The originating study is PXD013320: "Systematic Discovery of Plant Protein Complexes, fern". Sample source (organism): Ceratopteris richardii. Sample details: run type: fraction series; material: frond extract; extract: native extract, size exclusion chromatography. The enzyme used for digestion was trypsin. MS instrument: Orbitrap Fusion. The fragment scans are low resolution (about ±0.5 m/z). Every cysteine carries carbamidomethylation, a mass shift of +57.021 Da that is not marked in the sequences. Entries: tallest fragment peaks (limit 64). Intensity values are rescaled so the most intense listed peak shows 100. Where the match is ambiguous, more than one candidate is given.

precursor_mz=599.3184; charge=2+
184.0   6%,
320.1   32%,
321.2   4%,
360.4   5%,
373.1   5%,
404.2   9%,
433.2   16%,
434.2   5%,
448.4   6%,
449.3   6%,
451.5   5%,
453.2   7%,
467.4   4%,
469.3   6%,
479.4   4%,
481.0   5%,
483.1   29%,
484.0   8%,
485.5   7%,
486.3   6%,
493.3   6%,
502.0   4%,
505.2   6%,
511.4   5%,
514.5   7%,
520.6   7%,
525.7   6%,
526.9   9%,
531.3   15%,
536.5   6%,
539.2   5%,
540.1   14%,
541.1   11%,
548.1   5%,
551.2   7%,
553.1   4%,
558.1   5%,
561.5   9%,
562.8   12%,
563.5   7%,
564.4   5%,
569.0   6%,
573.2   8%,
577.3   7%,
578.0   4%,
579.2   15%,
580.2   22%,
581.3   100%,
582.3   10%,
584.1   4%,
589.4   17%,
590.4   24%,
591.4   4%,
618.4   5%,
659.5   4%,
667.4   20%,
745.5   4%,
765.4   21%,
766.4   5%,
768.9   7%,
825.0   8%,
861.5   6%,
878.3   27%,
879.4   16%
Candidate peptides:
#1 GIVNFSFLPGF, probability 90%
Calculated mass: 1196.6230 Da | Error: -0.6 ppm | Share of listed intensity explained: 32% | Backbone bonds with an ion: 4 of 10 | Organism: Ceratopteris richardii | Residues whose order the peaks leave open: G1-F5, P9-F11
What each peak is: 320.1 y3, 433.2 y4, 434.2 y4+i, 531.3 b5, 580.2 y5, 590.4 parent-18^2, 618.4 b6, 667.4 y6, 765.4 b7, 766.4 b7+i, 861.5 b8-17, 878.3 b8, 879.4 b8+i